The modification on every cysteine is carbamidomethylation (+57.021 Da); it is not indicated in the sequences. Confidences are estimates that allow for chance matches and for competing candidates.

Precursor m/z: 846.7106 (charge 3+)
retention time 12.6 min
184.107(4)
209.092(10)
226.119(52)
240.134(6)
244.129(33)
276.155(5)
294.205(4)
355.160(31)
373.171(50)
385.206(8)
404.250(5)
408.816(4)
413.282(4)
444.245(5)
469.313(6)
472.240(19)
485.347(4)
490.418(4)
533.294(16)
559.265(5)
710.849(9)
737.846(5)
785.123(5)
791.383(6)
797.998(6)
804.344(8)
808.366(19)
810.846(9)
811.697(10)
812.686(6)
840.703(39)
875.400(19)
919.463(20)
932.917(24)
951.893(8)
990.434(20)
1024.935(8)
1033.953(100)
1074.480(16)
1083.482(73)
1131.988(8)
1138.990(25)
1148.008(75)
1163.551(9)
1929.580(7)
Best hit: DKEVSDDEAEEKEDKEEEKEK, 99%
Modified residues: none
Chemical formula: C102H164N26O49
Calculated mass: 2537.1140 Da
Intensity explained: 85%
Measured neutral mass: 2537.110 Da
Interpreted peaks: 226.119 (b2-H2O) | 244.129 (b2) | 276.155 (y2) | 355.160 (b3-H2O) | 373.171 (b3) | 404.250 (y3) | 444.245 (a4) | 472.240 (b4) | 533.294 (y4) | 559.265 (b5) | 710.849 (y11(2+)) | 791.383 (y6) | 808.366 (y20(3+)) | 840.703 (precursor-H2O(3+)) | 875.400 (y14(2+)) | 919.463 (y7) | 932.917 (y15(2+)) | 990.434 (y16(2+)) | 1024.935 (y17-H2O(2+)) | 1033.953 (y17(2+)) | 1074.480 (y18-H2O(2+)) | 1083.482 (y18(2+)) | 1131.988 (b19(2+)) | 1138.990 (y19-H2O(2+)) | 1148.008 (y19(2+)) | 1163.551 (y9)

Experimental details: The sample was prepared from Homo sapiens. Recorded for this sample: material: peripheral blood mononuclear cell nuclear extract; treatment: none (nuclear proteome); extract: nuclear extract, FASP digest; method: label-free, SAX fractionation; fraction: SAX pH 3. The protease here was trypsin. Peptides were fragmented with HCD.